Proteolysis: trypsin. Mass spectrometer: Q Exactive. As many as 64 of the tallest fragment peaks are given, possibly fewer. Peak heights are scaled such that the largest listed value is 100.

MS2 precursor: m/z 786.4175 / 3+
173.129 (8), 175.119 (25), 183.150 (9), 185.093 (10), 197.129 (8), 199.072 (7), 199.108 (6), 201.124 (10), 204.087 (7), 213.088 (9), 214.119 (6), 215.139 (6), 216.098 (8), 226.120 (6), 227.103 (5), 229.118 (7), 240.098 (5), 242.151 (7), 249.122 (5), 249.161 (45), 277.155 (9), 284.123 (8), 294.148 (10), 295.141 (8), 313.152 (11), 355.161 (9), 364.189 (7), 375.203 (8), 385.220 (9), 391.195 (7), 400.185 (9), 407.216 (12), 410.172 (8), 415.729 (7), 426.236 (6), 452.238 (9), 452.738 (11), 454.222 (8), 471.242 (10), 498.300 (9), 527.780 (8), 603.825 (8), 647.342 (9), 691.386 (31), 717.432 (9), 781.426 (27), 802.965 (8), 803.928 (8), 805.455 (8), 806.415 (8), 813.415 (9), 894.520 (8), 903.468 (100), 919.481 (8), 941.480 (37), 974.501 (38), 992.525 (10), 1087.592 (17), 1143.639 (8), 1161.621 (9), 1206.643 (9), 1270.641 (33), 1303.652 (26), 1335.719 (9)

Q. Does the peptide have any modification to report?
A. No, there is none to report.

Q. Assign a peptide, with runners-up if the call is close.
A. {"RLDLSNNQISELAPDAFQGLR": "secure, 99%"}

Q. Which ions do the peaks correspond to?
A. {"173.13": "int LS-CO", "175.12": "y1", "185.09": "int PD-CO", "201.12": "int LS", "213.09": "int PD", "229.12": "int LD", "242.15": "int QI", "284.12": "int APD", "355.16": "int APDA", "385.22": "b3", "407.22": "b7++", "452.24": "y8++", "471.24": "b8++", "498.30": "b4", "527.78": "b9++", "691.39": "y6", "806.42": "y7", "813.42": "b7", "903.47": "y8", "941.48": "b8", "974.50": "y9", "1087.59": "y10", "1270.64": "b11", "1303.65": "y12"}